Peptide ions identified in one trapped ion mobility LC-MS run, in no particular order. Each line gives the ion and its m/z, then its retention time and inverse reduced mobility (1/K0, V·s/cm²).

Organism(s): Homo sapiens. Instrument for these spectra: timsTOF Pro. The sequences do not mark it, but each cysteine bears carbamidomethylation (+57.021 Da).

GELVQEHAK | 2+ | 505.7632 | 8.8 min | 0.852
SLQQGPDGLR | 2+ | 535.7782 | 29.6 min | 0.870
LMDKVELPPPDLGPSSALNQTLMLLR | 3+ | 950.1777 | 100.9 min | 1.047
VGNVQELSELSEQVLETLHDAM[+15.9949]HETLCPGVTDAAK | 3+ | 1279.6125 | 103.1 min | 1.309
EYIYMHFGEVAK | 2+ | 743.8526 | 55.1 min | 1.025
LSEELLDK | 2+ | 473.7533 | 38.8 min | 0.814
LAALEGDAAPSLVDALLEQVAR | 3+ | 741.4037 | 107.3 min | 1.031
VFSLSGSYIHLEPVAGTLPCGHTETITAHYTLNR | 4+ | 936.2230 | 75.1 min | 1.162
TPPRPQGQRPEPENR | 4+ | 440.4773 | 15.8 min | 0.817
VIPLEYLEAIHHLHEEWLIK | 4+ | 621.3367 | 86.9 min | 0.899
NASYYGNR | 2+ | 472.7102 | 11.9 min | 0.824
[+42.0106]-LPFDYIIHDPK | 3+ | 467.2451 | 74.7 min | 0.804
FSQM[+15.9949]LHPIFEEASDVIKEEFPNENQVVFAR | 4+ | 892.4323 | 92.7 min | 1.105
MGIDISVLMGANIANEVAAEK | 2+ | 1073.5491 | 100.0 min | 1.265
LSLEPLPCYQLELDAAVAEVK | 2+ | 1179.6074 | 99.0 min | 1.300
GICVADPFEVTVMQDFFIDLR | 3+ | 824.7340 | 111.5 min | 1.050
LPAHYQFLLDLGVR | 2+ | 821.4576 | 76.6 min | 1.093
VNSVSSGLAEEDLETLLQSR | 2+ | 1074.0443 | 85.7 min | 1.264
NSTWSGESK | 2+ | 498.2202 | 10.0 min | 0.811
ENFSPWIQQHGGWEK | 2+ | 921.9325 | 55.2 min | 1.124
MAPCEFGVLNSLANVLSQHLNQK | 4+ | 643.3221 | 101.5 min | 0.892
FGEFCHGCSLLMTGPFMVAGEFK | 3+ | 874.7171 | 93.3 min | 0.993
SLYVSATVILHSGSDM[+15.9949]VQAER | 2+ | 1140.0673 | 62.9 min | 1.364
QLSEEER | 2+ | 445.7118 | 7.4 min | 0.817
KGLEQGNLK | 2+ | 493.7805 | 12.0 min | 0.836
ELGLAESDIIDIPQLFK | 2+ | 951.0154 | 103.5 min | 1.152
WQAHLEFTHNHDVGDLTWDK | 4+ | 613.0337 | 57.3 min | 0.855
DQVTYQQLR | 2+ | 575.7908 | 33.8 min | 0.905
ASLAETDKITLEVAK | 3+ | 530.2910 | 50.7 min | 0.822
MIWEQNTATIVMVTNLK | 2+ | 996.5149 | 84.9 min | 1.185
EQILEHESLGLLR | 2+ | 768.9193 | 58.9 min | 1.050
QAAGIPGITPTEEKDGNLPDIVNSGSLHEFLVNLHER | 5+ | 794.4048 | 86.8 min | 1.067
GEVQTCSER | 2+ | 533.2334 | 4.7 min | 0.852
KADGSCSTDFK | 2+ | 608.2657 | 7.8 min | 0.897
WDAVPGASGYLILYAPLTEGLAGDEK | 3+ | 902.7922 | 104.6 min | 1.138
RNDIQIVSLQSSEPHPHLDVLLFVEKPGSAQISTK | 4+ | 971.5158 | 76.4 min | 1.169
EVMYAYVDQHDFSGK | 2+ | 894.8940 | 50.4 min | 1.164
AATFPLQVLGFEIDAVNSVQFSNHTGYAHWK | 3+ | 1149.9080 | 102.3 min | 1.174
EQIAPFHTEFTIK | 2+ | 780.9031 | 59.0 min | 1.068
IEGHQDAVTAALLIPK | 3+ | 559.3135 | 58.9 min | 0.861
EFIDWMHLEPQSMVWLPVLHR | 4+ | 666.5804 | 104.0 min | 0.935
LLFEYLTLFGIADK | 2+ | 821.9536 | 107.8 min | 1.085
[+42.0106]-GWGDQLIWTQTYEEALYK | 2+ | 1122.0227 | 83.5 min | 1.260
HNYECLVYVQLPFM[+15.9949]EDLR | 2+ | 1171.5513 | 83.9 min | 1.280
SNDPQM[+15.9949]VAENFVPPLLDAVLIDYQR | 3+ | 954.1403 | 109.3 min | 1.038
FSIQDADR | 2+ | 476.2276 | 35.4 min | 0.812
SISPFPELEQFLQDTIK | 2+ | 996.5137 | 108.1 min | 1.207
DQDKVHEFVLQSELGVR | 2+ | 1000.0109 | 58.0 min | 1.180
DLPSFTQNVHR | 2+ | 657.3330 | 41.6 min | 0.946
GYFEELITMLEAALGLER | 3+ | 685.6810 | 115.0 min | 0.970
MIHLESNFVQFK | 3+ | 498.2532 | 61.7 min | 0.798
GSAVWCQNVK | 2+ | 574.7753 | 32.5 min | 0.893
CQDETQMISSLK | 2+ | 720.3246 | 46.0 min | 1.019
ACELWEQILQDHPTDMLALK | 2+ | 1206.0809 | 94.3 min | 1.301
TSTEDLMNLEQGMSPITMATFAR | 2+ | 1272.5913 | 96.2 min | 1.324
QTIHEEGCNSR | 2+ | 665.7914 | 2.7 min | 0.937
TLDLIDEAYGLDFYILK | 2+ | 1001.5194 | 107.3 min | 1.211
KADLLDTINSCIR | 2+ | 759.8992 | 59.7 min | 1.041
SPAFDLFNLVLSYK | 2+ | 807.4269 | 106.2 min | 1.082